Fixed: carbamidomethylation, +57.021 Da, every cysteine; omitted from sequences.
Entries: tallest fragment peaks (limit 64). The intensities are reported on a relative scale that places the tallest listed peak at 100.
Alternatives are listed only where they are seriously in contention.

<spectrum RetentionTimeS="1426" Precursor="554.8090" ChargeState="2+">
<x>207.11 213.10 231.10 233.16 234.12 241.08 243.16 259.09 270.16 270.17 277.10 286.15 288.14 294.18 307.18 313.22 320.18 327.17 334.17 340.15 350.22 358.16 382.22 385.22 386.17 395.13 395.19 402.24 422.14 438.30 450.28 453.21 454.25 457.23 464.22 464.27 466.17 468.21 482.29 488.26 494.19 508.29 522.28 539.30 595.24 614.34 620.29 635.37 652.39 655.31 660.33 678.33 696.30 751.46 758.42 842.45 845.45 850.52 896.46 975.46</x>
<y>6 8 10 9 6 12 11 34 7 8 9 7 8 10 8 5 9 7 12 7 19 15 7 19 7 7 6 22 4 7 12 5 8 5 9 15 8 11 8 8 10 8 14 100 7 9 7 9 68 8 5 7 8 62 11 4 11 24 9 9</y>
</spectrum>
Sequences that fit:
#1 EEVVIHNIR [firm, 99%]
Elemental formula: C48H81N15O15
Theoretical neutral mass: 1107.6037 Da
Explained intensity: 54%
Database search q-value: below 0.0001
Marked peaks: 539.30 y4, 652.39 y5, 751.46 y6, 259.09 b2, 850.52 y7, 402.24 y3, 385.22 y3-NH3, 350.22 internal-VIH, 358.16 b3, 522.28 y4-NH3, 241.08 b2-H2O, 231.10 a2, 635.37 y5-NH3, 270.16 y4(2+), 340.15 b3-H2O, 457.23 b4

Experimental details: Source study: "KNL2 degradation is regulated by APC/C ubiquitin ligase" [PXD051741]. Sample organism: Arabidopsis thaliana. The sample: extract: IgG bead affinity purification, in-gel tryptic digest. Digestion: trypsin. Acquisition instrument: maXis.